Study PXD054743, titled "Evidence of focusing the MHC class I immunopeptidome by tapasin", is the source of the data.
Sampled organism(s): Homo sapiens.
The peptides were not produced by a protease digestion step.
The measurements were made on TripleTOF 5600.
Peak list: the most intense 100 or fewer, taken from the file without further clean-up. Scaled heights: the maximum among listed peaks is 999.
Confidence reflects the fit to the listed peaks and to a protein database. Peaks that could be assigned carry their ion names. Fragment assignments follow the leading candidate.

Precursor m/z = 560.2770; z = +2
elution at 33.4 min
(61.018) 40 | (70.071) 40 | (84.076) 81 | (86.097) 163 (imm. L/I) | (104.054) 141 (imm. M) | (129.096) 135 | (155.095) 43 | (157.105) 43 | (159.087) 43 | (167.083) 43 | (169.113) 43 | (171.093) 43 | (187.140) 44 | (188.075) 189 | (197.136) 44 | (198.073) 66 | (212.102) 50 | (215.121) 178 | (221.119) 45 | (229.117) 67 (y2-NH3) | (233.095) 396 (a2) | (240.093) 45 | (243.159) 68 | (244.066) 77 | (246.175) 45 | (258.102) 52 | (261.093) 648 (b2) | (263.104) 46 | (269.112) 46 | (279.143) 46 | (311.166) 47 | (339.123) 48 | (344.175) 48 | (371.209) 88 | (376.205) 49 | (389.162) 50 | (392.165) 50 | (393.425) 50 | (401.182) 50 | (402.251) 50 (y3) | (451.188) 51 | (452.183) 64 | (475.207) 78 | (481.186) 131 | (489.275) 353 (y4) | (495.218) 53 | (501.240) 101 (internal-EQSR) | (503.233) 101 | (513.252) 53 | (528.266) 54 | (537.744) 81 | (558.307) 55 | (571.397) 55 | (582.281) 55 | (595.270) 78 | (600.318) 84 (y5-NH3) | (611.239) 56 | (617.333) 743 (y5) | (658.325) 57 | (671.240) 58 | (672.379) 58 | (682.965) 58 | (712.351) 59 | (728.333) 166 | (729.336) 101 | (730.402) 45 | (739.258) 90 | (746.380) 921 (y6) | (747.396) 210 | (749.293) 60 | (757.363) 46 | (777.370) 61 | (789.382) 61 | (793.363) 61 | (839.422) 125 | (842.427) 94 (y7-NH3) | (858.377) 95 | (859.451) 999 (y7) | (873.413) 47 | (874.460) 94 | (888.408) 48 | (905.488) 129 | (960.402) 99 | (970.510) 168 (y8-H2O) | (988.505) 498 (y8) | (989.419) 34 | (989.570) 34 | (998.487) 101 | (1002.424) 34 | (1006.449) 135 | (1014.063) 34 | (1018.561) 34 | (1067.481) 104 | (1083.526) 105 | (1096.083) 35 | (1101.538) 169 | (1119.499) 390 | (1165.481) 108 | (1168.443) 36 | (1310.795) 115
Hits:
1) MELEQSRNL, 99%
Formula: C45H78N14O17S; Precursor mass error: +0.4 ppm; Cleavages seen: 6 of 8; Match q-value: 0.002; From protein: DNA polymerase kappa (POLK, Q9UBT6); Residues: 91-99; Protein's organism: Homo sapiens; Residues whose order the peaks leave open: R7-L9